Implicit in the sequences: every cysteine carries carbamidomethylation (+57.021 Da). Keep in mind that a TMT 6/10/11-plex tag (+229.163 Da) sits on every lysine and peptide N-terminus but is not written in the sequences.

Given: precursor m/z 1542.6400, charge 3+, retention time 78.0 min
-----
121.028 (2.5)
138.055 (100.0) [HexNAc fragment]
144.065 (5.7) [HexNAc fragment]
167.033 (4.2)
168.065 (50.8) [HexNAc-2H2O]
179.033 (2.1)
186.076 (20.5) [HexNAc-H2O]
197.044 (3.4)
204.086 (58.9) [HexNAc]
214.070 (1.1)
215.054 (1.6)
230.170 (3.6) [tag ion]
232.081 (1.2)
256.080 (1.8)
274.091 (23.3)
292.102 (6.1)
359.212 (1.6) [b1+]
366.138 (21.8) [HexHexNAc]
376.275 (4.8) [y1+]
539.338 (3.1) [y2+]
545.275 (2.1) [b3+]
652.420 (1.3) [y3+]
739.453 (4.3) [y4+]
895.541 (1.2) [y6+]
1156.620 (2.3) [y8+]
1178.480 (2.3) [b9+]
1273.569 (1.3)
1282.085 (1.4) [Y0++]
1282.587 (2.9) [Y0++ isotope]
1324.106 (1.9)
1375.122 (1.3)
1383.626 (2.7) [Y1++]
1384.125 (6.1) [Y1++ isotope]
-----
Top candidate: EGETCGAEDNDTCGVSLYK with an N-glycan of about 2061 Da, composition not settled, taking the precursor as the M+2 isotope peak
How sure: very likely, 90%
Lower-ranked matches: nothing close

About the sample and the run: The analysed material came from Mus musculus. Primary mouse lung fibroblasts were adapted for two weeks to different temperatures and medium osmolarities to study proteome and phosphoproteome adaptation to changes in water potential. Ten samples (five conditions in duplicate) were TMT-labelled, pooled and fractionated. Sample conditions: material: primary lung fibroblasts; tmt channels: control, hypoosmotic, hyperosmotic, low temperature, high temperature (duplicates) mixed in one run. Digestion protease: trypsin. Instrument = Q Exactive; fragmentation = HCD.